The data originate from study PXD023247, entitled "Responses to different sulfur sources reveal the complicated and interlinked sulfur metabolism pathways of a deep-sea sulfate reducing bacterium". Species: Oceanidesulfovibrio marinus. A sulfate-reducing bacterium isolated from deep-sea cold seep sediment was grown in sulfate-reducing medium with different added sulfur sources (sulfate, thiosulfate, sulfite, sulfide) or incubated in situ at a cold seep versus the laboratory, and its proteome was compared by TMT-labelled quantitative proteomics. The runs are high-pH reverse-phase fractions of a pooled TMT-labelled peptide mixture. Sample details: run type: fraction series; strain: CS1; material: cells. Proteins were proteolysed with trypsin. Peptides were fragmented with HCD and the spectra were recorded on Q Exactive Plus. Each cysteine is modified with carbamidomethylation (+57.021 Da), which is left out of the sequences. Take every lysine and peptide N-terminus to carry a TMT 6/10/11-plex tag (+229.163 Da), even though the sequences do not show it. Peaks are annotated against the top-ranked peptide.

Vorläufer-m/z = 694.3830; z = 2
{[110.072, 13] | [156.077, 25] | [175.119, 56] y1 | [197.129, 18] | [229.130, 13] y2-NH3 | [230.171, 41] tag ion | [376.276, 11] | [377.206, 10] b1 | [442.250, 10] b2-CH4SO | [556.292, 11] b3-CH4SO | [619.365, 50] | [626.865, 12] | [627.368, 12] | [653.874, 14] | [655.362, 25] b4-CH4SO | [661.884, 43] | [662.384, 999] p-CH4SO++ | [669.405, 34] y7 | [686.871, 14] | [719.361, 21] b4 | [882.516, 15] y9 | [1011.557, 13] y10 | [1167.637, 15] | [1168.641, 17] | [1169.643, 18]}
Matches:
- M[Oxidation]ENVPGVAVAR	0.90
Modified residues: oxidation on M1
Chemical formula: C56[13C]4H103N16[15N]O18S
Theoretical neutral mass: 1386.7492 Da
Precursor mass error: +1.6 ppm
Share of listed intensity explained: 83%
Backbone bonds with an ion: 4 of 10
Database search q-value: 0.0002
Observed mass: 1386.751 Da
Order not fixed by the main ion series: N3-V4, P5-A10